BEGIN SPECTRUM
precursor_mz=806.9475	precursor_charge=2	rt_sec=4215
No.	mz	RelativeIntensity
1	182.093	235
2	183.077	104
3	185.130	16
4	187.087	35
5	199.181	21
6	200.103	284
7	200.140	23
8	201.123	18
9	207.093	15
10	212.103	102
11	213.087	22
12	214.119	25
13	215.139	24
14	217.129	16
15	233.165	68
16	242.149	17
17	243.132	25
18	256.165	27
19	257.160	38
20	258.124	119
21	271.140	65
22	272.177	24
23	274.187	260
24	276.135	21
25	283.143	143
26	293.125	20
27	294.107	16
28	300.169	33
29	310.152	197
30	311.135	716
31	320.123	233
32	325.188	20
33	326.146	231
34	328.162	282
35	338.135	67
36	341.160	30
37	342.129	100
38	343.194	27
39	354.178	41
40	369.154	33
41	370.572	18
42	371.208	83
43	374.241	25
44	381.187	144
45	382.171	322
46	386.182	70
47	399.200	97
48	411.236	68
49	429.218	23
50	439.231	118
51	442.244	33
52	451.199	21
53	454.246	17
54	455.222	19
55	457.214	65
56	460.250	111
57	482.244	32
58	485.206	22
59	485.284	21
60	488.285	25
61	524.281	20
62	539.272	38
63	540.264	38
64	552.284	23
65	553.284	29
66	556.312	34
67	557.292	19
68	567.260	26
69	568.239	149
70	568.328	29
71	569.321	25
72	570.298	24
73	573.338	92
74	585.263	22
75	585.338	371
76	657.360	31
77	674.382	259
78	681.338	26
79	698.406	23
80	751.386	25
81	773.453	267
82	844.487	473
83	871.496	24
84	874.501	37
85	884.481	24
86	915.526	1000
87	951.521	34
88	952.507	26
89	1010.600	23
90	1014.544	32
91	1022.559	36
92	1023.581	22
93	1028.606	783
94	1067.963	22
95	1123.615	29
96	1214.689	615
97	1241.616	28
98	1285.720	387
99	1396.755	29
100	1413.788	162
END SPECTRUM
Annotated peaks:
y2: 274.187
y4: 460.250
y5: 573.338
y6: 674.382
y7: 773.453
y8: 844.487
y9: 915.526
y10: 1028.606
y11: 1214.689
y12: 1285.720
y13: 1413.788
b2: 200.103
b3: 328.162
b4: 399.200
y2-NH3: 257.160
y4-H2O: 442.244
y5-NH3: 556.312
y6-NH3: 657.360
y10-H2O: 1010.600
y13-NH3: 1396.755
b2-H2O: 182.093
b2-NH3: 183.077
b3-H2O: 310.152
b3-NH3: 311.135
b4-H2O: 381.187
b4-NH3: 382.171
b5-H2O: 567.260
b6-NH3: 681.338
b7-H2O: 751.386
a3: 300.169
int LA: 185.130
int VT: 201.123
int TL: 215.139
int AAV: 242.149
int LAA: 256.165
int AW: 258.124
int AQA: 271.140
int AWL: 371.208
int QAW: 386.182
Leading candidate: QAQAWLAAVTLGEVR 0.99
PTMs: none
Formula: C72H117N21O21
Calculated mass: 1611.8733 Da
Cleavages seen: 11 of 14
Protein's organism: Leishmania mexicana
Precursor neutral mass: 1611.880 Da

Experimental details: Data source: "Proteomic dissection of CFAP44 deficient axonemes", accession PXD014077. Origin (species): Leishmania mexicana MHOM/GT/2001/U1103. Conditions of this sample: strain: MHOM/GT/2001/U1103 Cas9 T7; material: flagellar skeletons (axonemes) of promastigotes; genotype: parental (Cas9 T7); extract: detergent- and salt-insoluble flagellar skeleton fraction. Digest: trypsin. The mass spectrometer used was Q Exactive, with HCD as the fragmentation method.